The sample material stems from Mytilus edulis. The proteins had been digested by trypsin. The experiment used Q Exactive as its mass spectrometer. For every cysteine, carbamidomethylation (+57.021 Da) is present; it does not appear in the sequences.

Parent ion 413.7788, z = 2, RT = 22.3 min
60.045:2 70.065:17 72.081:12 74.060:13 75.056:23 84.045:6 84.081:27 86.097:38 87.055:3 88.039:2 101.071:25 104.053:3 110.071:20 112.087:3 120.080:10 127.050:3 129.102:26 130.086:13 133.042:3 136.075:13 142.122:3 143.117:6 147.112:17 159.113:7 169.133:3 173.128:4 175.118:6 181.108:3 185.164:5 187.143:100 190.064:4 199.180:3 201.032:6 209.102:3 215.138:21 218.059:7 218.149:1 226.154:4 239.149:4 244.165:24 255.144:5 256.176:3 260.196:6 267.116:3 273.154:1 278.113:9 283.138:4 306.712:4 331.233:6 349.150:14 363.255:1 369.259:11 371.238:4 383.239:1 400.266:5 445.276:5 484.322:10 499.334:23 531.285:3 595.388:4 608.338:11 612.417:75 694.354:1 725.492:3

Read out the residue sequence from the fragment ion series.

Precursor neutral mass is 825.543 Da (m/z 413.7788, charge state 2+).

y series (read from the C-terminus; start 19.018, water plus a proton):
y1 147.112: +128.094 = K
y2 244.165: +97.053 = P
y3 400.266: +156.101 = R
y4 499.334: +99.068 = V
y5 612.417: +113.083 = L/I
From the last y ion to the intact peptide (MH+): 214.13 = a gap consistent with L/I + T

Putting the steps together: <214.13>LVRPK. This is not a full sequence. Each L may be isoleucine.

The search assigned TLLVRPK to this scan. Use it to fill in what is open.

214.13 Da is TL, whose residues add up to 214.132.
Its calculated mass is 825.544 Da, and the precursor gives 825.543.

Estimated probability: 0.98
Fragment matches: 147.112 (y1), 244.165 (y2), 400.266 (y3), 499.334 (y4), 612.417 (y5), 306.712 (y5^2), 363.255 (y6^2), 215.138 (b2), 129.102 (y1-18), 130.086 (y1-17), 226.154 (y2-18), 383.239 (y3-17), 595.388 (y5-17), 74.060 (a1), 187.143 (a2), 256.176 (int(VR)), 369.259 (int(LVR)), 70.065 (imm P), 72.081 (imm V), 84.081 (imm K-17), 86.097 (imm L/I), 112.087 (imm R-17)